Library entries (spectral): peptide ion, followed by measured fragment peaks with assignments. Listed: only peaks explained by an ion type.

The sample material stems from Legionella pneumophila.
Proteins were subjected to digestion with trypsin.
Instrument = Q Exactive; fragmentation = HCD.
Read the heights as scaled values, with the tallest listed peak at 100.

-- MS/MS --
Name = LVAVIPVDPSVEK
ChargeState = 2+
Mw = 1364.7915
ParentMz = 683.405
Ion m/z	Intensity	ion
129.1025	7	y1-18
130.0865	5	y1-17
143.1181	10	int. VA-28
147.1129	7	y1
169.1336	10	int. PV-28
171.1129	13	int. VA
185.1650	42	a2
197.1286	9	int. PV
213.1599	44	b2
270.1812	11	int. VAV
284.1969	83	b3
310.2124	4	int. VIP
312.1555	8	int. PVD
355.2704	30	a4
383.2653	46	b4
413.2034	5	int. PSVE
435.7325	5	y8^2+
468.3546	4	a5
496.3497	4	b5
541.2982	3	y5-18
559.3090	71	y5
595.3088	6	int. PVDPSV
674.3355	8	y6
870.4574	100	y8
983.5418	23	y9
1082.6086	6	y10
1153.6469	12	y11
Confidence: very strong